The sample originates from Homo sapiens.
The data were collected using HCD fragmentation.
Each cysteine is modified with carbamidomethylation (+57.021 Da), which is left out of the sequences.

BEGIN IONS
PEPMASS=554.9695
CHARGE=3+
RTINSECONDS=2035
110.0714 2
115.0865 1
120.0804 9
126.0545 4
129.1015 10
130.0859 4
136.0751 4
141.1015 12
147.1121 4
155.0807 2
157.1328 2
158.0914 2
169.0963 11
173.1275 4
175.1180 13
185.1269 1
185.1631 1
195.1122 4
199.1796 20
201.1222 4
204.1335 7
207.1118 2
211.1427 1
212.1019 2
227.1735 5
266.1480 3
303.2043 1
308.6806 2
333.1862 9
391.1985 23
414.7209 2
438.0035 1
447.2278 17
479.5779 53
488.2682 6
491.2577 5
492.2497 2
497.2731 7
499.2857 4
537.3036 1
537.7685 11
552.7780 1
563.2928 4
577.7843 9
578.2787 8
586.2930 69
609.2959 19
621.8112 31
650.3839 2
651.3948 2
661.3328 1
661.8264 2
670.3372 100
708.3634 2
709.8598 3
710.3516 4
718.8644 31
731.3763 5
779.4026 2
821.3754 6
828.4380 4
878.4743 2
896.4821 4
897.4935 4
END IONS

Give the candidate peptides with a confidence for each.
1. IIPPAPPRPDFEASR (firm)

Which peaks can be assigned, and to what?
* 670.3372 = y12^2
* 586.2930 = y10^2
* 479.5779 = y13^3
* 621.8112 = y11^2
* 718.8644 = y13^2
* 199.1796 = a2
* 609.2959 = y5
* 447.2278 = y12^3
* 175.1180 = y1
* 141.1015 = int. PA-CO
* 537.7685 = y9^2
* 169.0963 = int. PA
* 577.7843 = y10-NH3^2
* 333.1862 = y3
* 120.0804 = immonium F
* 821.3754 = y7
* 227.1735 = b2
* 710.3516 = y13-NH3^2
* 563.2928 = int. PPRPD
* 195.1122 = int. PP
* 266.1480 = int. PPA
* 709.8598 = y13-H2O^2
* 158.0914 = y1-NH3
* 661.8264 = y12-NH3^2
* 661.3328 = y12-H2O^2
* 211.1427 = int. IP